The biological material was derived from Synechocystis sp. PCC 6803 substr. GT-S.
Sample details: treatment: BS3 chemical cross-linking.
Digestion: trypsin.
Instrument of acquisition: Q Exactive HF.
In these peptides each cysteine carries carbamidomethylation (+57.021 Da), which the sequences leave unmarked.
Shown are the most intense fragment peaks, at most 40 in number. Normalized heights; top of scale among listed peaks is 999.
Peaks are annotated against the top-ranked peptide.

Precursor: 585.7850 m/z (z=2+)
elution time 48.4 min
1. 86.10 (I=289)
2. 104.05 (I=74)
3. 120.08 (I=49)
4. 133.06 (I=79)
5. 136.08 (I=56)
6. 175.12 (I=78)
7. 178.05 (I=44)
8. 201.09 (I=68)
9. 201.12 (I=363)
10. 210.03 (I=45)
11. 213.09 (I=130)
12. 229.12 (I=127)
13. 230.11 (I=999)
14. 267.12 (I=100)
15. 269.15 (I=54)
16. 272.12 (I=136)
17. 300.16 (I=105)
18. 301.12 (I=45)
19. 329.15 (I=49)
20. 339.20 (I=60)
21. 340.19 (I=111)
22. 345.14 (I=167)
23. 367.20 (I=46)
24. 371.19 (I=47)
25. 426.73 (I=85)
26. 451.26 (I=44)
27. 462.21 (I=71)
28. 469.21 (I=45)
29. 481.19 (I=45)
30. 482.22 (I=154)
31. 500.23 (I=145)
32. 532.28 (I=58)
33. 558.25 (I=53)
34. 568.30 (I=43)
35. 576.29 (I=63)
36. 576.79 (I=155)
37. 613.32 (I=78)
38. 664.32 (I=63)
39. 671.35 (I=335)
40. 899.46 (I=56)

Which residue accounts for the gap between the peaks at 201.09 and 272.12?
The observed gap, 71.03, agrees with the residue mass of alanine (A), 71.04.

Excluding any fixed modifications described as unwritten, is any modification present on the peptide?
None to report.

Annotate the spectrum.
86.10 = Imm-L/I; 133.06 = y1; 201.09 = b2; 201.12 = LD-28 internal; 213.09 = y2-17; 229.12 = LD internal; 230.11 = y2; 272.12 = b3; 300.16 = ALD internal; 329.15 = VND internal; 345.14 = y3; 367.20 = b4-18; 371.19 = AALD internal; 482.22 = b5-18; 500.23 = b5; 558.25 = y5; 576.79 = precursor-18^2+; 613.32 = b6

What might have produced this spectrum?
EAALDIVNDPN
Match confidence: 99%
Lower-ranked matches: none